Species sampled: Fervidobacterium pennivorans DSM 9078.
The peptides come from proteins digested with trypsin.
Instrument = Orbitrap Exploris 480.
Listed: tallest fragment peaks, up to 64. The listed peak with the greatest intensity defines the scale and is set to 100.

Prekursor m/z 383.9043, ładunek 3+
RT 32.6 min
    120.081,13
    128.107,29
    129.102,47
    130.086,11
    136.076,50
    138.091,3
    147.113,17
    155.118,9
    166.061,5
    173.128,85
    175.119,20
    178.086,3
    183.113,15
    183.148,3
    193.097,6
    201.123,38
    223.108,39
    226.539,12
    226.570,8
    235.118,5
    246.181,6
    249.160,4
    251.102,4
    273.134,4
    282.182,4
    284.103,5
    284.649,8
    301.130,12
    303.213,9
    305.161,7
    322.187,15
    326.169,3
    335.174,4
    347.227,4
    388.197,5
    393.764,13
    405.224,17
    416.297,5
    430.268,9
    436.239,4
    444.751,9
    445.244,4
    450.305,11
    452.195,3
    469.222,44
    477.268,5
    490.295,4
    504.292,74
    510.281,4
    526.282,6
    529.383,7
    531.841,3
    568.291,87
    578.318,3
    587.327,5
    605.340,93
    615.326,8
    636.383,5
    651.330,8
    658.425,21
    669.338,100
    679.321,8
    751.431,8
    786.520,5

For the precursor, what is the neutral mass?
The calculation (m/z − 1.00728) × 3 returns 1148.691 Da.

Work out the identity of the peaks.
175.119: y1
303.213: y2
416.297: y3
529.383: y4
658.425: y5
786.520: y6
393.764: y6++
450.305: y7++
531.841: y8++
251.102: b2
223.108: a2
136.076: immonium Y

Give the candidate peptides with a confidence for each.
SYLKELIKR (99%)

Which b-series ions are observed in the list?
b2.